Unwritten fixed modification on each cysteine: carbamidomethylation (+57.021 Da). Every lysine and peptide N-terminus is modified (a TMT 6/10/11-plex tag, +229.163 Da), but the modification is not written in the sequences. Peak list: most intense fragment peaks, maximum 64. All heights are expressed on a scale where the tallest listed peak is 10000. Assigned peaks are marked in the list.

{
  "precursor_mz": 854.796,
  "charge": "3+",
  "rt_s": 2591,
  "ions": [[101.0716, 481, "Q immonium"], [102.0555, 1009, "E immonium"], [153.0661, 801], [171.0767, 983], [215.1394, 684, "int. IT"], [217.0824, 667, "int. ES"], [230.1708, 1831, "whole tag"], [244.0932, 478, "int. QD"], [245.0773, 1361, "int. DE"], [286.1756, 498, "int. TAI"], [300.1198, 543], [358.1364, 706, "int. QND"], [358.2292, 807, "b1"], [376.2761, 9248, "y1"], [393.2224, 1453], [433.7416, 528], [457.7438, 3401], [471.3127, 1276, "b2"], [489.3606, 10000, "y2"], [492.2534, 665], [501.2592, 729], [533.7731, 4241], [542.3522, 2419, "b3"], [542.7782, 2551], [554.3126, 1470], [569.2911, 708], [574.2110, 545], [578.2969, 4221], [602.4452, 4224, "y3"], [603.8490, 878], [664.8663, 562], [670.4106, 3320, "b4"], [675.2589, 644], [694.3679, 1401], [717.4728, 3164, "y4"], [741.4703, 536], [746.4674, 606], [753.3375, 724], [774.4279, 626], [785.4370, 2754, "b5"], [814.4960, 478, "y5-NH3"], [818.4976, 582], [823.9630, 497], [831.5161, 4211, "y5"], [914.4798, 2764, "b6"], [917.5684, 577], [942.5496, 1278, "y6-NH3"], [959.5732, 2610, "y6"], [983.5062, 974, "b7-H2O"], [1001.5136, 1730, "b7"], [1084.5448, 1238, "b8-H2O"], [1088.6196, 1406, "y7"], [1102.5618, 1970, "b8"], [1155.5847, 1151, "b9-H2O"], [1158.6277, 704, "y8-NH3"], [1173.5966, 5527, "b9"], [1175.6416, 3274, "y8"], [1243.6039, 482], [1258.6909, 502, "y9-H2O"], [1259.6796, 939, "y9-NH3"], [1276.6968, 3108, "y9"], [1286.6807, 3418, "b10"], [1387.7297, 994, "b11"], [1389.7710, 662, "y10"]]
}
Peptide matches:
1. QLAQDESTAITSEQNDILK - 0.99
Calculated monoisotopic mass: 2561.3590 Da
Backbone bonds with an ion: 18 of 18
Stretches of unproven order: none

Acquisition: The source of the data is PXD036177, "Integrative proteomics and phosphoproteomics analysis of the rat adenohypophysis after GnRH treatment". Species: Rattus norvegicus. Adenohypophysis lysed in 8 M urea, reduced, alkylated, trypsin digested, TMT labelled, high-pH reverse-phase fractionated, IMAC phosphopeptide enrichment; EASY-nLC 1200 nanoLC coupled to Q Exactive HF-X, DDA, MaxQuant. Conditions of this sample: material: adenohypophysis; multiplexed conditions: negative control and GnRH (gonadorelin) treated. Enzyme: trypsin. The method of fragmentation was HCD.